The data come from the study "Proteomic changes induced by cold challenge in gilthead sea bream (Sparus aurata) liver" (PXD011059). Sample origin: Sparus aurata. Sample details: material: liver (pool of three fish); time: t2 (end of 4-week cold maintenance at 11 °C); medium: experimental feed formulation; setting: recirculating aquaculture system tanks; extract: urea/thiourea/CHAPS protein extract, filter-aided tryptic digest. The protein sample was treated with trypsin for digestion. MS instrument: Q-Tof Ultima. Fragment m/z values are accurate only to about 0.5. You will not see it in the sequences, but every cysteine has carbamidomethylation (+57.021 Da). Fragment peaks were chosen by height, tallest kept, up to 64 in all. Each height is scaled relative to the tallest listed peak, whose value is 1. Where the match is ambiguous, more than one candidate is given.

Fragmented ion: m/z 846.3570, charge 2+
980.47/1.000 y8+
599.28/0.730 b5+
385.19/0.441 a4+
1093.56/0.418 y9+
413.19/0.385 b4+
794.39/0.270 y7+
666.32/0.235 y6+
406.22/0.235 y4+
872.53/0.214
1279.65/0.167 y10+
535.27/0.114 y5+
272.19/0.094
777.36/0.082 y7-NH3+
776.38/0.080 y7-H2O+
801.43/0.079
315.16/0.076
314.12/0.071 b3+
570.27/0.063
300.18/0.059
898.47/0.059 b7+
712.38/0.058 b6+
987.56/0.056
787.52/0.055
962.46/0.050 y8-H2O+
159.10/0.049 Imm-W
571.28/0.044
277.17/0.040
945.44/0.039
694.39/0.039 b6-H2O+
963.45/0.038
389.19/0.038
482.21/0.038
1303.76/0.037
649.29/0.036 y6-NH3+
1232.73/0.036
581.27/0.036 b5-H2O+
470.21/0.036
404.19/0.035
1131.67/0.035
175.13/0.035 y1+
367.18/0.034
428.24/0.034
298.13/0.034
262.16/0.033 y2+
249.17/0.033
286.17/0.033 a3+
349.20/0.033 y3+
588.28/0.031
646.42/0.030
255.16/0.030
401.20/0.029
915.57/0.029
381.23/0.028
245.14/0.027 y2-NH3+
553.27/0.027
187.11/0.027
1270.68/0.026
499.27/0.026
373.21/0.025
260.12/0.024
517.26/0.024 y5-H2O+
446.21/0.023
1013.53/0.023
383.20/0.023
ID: (-17.03)-QSDVWIWQMEGSSR
Chance of being right: 0.99
Not ruled out: none in contention
Formula: C74H106N20O24S
Intensity explained: 74%
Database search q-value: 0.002
Precursor neutral mass: 1690.699 Da